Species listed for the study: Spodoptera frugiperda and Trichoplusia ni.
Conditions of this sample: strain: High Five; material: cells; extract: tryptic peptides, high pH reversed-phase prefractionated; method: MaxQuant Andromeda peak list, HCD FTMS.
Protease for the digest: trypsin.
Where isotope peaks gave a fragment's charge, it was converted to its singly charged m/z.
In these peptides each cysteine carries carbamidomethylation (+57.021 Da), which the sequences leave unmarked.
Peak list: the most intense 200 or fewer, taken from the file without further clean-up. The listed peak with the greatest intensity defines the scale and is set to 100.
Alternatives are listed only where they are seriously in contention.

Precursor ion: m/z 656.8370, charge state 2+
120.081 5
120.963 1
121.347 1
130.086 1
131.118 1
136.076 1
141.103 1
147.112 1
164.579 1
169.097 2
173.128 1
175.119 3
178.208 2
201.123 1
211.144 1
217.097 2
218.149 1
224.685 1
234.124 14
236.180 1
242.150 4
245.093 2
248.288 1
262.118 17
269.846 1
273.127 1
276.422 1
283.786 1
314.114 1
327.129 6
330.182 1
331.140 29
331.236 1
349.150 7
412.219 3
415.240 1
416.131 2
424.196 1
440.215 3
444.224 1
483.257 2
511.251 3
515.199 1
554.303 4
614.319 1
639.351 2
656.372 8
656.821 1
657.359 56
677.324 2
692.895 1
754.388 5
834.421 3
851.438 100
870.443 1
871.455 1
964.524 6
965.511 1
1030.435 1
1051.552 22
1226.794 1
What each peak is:
m/z 851.438: y7+
m/z 331.140: b3-H2O+
m/z 1051.552: y9+
m/z 262.118: b2+
m/z 234.124: a2+
m/z 349.150: b3+
m/z 964.524: y8+
m/z 754.388: y6+
m/z 120.081: immonium F
m/z 554.303: y4+
m/z 175.119: y1+
m/z 169.097: internal PA
m/z 245.093: b2-NH3+
m/z 677.324: internal PAELHE
m/z 173.128: internal SI-CO
m/z 424.196: y3-NH3+
m/z 141.103: internal PA-CO
m/z 201.123: internal SI
m/z 444.224: b4-H2O+
m/z 211.144: internal IP
Assignment: NFSIPAELHER, probability 99%
Molecular formula: C58H89N17O18
Calculated monoisotopic mass: 1311.6571 Da
Explained intensity: 64%
Bonds covered: 6 of 10
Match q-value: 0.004
Source protein: Uncharacterized protein LOC113495595 isoform X1 (LOC113495595, A0A7E5VPD6)
Residues: 41-51
Peptide ends: one end was not made by the enzyme
Residues whose order the peaks leave open: N1-F2, A6-E7, L8-E10